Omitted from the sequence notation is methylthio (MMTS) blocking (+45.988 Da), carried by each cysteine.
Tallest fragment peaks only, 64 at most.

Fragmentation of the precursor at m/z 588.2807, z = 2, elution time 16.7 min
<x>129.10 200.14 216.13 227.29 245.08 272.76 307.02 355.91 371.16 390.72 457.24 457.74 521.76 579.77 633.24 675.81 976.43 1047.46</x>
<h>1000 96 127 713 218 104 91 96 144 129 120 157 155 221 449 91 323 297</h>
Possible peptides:
1) KAGASKPSADED (very likely, 90%)
Calculated mass: 1174.5466 Da | Matched intensity: 50% | Bonds covered: 5 of 11 | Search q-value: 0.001 | Measured neutral mass: 1174.547 Da
Fragment annotation: 200.14 b2, 216.13 internal SK, 245.08 y2-H2O, 371.16 internal PSAD, 390.72 b9-H2O²⁺, 457.24 b10²⁺, 521.76 b11²⁺, 579.77 prec-NH3²⁺, 633.24 y6, 976.43 y10, 1047.46 y11

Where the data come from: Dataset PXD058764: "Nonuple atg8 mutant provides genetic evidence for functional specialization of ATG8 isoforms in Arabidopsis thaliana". Organism(s): Arabidopsis thaliana. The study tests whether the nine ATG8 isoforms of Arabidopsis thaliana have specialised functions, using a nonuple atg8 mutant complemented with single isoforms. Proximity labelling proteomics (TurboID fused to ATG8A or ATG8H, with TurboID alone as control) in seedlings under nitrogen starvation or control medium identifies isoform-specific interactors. The sample: strain: Col-0; material: seedlings, 7-day-old; extract: streptavidin pull-down of biotinylated proteins, on-bead trypsin digest. Digestion of the proteins employed trypsin. Fragmentation was carried out by HCD, with Orbitrap Exploris 480 as the instrument.